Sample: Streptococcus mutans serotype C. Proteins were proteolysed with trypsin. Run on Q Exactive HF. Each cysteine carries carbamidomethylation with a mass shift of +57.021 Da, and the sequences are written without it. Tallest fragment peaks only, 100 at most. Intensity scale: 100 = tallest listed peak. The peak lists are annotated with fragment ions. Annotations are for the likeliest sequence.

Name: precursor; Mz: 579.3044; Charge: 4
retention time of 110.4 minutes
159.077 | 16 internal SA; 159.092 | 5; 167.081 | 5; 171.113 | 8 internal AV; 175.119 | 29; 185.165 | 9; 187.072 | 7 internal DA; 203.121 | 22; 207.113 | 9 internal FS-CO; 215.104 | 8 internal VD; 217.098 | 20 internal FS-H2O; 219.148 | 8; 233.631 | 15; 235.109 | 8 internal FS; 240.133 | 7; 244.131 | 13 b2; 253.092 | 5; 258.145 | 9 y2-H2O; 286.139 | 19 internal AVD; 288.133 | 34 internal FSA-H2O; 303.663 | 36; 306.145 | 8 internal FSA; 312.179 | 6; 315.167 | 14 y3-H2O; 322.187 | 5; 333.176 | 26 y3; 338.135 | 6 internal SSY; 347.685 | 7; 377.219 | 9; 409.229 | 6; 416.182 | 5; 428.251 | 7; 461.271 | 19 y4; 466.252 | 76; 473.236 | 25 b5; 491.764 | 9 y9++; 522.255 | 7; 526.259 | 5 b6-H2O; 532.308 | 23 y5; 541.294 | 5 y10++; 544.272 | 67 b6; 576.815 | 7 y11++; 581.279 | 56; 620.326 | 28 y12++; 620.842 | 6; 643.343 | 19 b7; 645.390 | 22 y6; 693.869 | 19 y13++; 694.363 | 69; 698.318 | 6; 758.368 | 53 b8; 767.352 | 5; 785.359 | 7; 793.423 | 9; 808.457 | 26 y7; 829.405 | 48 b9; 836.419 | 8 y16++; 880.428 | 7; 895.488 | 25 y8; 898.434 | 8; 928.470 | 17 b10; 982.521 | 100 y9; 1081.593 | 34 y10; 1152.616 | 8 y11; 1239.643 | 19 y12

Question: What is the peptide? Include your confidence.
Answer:
1. KDSAAAVDAVFSAVSSYLAKGEK 0.99
Further peaks fit a co-eluting peptide: ALHDNFSIKEGLMTTIHAYTGDQMVLDGPHR/6 at m/z 578.79, with y1 175.119, y2 312.179, b3 322.187, y3 409.229, y4 466.252, y5 581.279, y6 694.363, b7 785.359, b8 898.434